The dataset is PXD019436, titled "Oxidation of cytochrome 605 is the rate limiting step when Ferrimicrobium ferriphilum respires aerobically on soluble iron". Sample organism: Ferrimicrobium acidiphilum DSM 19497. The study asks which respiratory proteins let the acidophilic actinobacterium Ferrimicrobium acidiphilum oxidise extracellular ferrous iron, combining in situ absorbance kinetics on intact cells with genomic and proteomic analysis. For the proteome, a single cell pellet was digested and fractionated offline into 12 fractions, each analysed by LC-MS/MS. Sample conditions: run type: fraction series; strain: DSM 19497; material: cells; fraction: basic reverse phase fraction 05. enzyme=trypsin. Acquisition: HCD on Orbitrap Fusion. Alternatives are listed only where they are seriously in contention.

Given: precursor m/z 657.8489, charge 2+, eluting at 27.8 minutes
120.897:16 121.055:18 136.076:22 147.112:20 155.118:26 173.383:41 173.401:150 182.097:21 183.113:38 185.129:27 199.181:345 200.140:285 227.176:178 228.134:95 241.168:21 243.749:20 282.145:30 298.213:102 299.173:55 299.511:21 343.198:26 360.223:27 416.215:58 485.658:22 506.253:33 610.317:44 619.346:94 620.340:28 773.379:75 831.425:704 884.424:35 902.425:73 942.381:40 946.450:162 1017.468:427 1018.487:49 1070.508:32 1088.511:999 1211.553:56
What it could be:
  IIAADPDLTETR [very strong]
Modified residues: none
Formula: C56H95N15O21
Theoretical neutral mass: 1313.6827 Da
Matched intensity: 70%
Cleavages seen: 6 of 11
Source protein: Oxygen regulatory protein NreC (nreC1, A0A0D8FX09)
Species: Ferrimicrobium acidiphilum
Neutral mass: 1313.683 Da
Labelled peaks:
ion	m/z
internal IA	185.129
a2	199.181
b2	227.176
b3	298.213
y7++	416.215
y4	506.253
y5	619.346
y7	831.425
y8	946.450
y9	1017.468
y10-H2O	1070.508
y10	1088.511